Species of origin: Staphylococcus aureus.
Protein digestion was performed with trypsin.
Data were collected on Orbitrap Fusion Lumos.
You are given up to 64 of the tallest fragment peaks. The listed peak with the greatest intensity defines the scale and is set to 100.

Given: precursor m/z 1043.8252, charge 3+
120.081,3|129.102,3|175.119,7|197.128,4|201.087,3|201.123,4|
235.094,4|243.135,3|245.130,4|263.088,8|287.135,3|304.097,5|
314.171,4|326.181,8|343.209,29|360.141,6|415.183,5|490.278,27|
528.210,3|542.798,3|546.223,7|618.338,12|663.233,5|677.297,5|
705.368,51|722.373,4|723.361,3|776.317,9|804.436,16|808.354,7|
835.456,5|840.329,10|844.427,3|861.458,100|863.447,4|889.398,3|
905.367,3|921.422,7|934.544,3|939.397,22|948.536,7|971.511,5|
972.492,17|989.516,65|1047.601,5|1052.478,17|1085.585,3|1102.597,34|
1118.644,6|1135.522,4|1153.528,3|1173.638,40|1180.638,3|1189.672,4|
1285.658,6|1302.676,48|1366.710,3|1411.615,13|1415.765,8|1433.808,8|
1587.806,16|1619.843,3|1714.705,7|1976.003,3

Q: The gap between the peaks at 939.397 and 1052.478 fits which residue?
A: The gap comes to 113.081. The residue that fits is leucine or isoleucine (L/I), residue mass 113.084.

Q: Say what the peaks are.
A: y1 (175.119); y3 (343.209); y4 (490.278); y5 (618.338); y6 (705.368); y7 (804.436); y8 (861.458); y9 (989.516); y10 (1102.597); y11 (1173.638); y12 (1302.676); y13 (1415.765); y15 (1587.806); b2 (263.088); b7 (840.329); b8 (939.397); b9 (1052.478); b10 (1153.528); b12 (1411.615); b15 (1714.705); y3-NH3 (326.181); y8-NH3 (844.427); y9-H2O (971.511); y9-NH3 (972.492); y10-H2O 2+ (542.798); y12-NH3 (1285.658); b4-H2O (415.183); b10-H2O (1135.522); a2 (235.094); internal-EA (201.087); internal-IE (243.135); internal-ML (245.130); internal-MGD (304.097); internal-IEA (314.171); internal-TEE (360.141); imm. F (120.081)

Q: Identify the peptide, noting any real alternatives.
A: MMLGEDYVITEEMGDIEALQGVSQFPAR (0.99)